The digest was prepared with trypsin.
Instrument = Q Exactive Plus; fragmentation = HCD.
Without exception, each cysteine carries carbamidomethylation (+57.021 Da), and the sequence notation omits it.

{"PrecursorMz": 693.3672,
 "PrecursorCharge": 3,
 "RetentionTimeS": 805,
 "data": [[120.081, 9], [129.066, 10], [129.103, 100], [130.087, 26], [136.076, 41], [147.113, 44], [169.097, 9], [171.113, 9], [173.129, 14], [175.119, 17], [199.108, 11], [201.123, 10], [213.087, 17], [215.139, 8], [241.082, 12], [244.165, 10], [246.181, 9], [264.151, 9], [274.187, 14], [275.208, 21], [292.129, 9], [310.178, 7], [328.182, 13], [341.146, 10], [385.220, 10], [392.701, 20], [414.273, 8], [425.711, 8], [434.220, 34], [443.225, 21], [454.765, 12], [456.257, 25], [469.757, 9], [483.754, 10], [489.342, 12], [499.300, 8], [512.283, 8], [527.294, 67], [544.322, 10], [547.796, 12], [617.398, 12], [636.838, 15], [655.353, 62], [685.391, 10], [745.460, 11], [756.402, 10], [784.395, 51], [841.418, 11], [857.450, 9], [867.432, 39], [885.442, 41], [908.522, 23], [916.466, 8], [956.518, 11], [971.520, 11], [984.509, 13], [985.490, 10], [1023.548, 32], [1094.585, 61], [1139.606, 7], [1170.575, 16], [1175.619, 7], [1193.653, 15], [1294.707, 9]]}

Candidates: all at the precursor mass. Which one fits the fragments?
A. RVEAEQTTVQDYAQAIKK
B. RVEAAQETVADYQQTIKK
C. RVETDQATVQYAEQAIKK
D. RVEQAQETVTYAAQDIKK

Which one? B, RVEAAQETVADYQQTIKK.

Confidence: 99%
Marked peaks: {"y1": 147.113, "y2": 275.208, "y4": 489.342, "y5": 617.398, "y6": 745.460, "y7": 908.522, "y7^2": 454.765, "y8": 1023.548, "y8^2": 512.283, "y9": 1094.585, "y9^2": 547.796, "y10": 1193.653, "y11": 1294.707, "b3": 385.220, "b4": 456.257, "b5": 527.294, "b5^2": 264.151, "b6": 655.353, "b6^2": 328.182, "b7": 784.395, "b7^2": 392.701, "b8": 885.442, "b8^2": 443.225, "b9": 984.509, "b11": 1170.575, "y1-H2O": 129.103, "y1-NH3": 130.087, "b2-NH3^2": 120.081, "b8-H2O": 867.432, "b8-H2O^2": 434.220, "b9-H2O^2": 483.754, "a5": 499.300, "a7": 756.402, "a8": 857.450, "a9": 956.518, "VA internal": 171.113, "TV-CO internal": 173.129, "TV internal": 201.123, "TI internal": 215.139, "YQ internal": 292.129, "Imm-Y": 136.076}